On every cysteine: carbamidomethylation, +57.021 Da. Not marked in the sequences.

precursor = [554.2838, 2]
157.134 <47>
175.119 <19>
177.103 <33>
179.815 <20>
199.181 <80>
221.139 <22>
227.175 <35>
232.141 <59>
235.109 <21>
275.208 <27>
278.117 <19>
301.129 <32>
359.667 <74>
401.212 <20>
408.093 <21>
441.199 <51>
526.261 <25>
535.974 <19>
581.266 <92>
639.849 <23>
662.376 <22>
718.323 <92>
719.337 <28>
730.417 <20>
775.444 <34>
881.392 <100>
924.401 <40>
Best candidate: LIYHYAN(deam)GR [confident]
Modifications: deamidation on N7; Elemental formula: C51H74N14O14; Explained intensity: 61%; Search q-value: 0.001; Taxon: Aquifex aeolicus; Precursor neutral mass: 1106.553 Da
Fragment matches:
157.134 <47> unassigned
175.119 <19> y1
177.103 <33> unassigned
179.815 <20> unassigned
199.181 <80> a2
221.139 <22> unassigned
227.175 <35> b2
232.141 <59> y2
235.109 <21> internal YA
275.208 <27> unassigned
278.117 <19> unassigned
301.129 <32> internal YH
359.667 <74> y6 2+
401.212 <20> unassigned
408.093 <21> unassigned
441.199 <51> y7 2+
526.261 <25> unassigned
535.974 <19> unassigned
581.266 <92> y5
639.849 <23> unassigned
662.376 <22> unassigned
718.323 <92> y6
719.337 <28> unassigned
730.417 <20> unassigned
775.444 <34> unassigned
881.392 <100> y7
924.401 <40> unassigned

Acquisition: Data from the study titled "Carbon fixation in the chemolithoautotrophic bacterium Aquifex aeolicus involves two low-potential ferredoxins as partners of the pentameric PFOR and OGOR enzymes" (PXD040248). Sampled organism(s): Aquifex aeolicus. Cells lysed, total soluble and membrane proteins solubilised in 5% SDS, trypsin digested on S-Trap micro columns; nano-LC C18 (EASY-spray) on Q Exactive Plus, top-10 data-dependent acquisition, Proteome Discoverer/Sequest search. Recorded for this sample: strain: VF5; material: cells; medium: SME mineral medium with H2/CO2 and thiosulfate; time: late exponential phase; extract: soluble fraction. Protease for the digest: trypsin. These are HCD spectra.